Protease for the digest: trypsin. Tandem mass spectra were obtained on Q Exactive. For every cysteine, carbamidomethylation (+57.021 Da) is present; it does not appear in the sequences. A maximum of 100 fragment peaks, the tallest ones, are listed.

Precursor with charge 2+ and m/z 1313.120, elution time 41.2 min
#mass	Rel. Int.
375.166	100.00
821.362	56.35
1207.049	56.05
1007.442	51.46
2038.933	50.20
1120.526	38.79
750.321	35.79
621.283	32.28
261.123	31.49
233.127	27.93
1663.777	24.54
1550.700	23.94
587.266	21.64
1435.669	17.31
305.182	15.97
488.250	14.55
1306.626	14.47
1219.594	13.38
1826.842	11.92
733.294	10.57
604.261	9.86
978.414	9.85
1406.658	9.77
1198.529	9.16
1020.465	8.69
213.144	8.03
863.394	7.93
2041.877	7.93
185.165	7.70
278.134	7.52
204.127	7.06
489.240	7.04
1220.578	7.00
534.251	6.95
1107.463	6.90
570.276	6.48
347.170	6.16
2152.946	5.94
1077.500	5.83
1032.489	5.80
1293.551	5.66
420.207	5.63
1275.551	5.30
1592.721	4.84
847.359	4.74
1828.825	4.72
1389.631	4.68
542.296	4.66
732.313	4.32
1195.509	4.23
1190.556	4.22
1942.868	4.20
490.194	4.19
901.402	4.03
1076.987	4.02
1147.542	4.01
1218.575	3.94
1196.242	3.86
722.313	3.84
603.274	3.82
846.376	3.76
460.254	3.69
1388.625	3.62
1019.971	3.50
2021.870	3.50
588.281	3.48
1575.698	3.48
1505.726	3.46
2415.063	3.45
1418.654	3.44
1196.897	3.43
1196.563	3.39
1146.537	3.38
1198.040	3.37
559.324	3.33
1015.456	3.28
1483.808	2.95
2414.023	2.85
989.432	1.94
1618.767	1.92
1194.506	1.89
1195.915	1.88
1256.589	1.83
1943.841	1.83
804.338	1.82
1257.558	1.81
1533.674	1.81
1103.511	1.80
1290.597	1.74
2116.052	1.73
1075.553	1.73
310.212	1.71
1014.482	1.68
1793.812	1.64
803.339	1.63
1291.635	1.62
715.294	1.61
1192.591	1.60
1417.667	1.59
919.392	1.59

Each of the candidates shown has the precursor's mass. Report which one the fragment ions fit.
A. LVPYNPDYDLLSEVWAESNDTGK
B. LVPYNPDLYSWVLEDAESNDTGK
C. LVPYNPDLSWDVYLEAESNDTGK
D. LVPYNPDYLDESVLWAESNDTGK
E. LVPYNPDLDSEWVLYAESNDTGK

D

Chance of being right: 0.99
Fragment assignments: [(375.166, "int PYN"), (821.362, "y8+"), (1207.049, "y21++"), (1007.442, "y9+"), (2038.933, "y18+"), (1120.526, "y10+"), (750.321, "y7+"), (621.283, "y6+"), (261.123, "int PY"), (233.127, "int PY-CO"), (1663.777, "y15+"), (1550.700, "y14+"), (1435.669, "y13+"), (305.182, "y3+"), (1306.626, "y12+"), (1219.594, "y11+"), (1826.842, "y16+"), (733.294, "y7-NH3+"), (604.261, "y6-NH3+"), (1406.658, "b12+"), (1198.529, "y21-NH3++"), (185.165, "a2+"), (534.251, "y5+"), (2152.946, "y19+"), (420.207, "y4+"), (1389.631, "b12-NH3+"), (732.313, "y7-H2O+"), (1190.556, "b10+"), (490.194, "int YNPD"), (1076.987, "y19++"), (603.274, "y6-H2O+"), (1388.625, "b12-H2O+"), (1019.971, "y18++"), (2021.870, "y18-NH3+"), (1505.726, "b13+"), (1418.654, "y13-NH3+"), (1198.040, "y21-H2O++"), (989.432, "y9-H2O+"), (1256.589, "y22++"), (804.338, "y8-NH3+"), (1533.674, "y14-NH3+"), (1103.511, "y10-NH3+"), (1075.553, "b9+"), (310.212, "b3+"), (1417.667, "y13-H2O+")]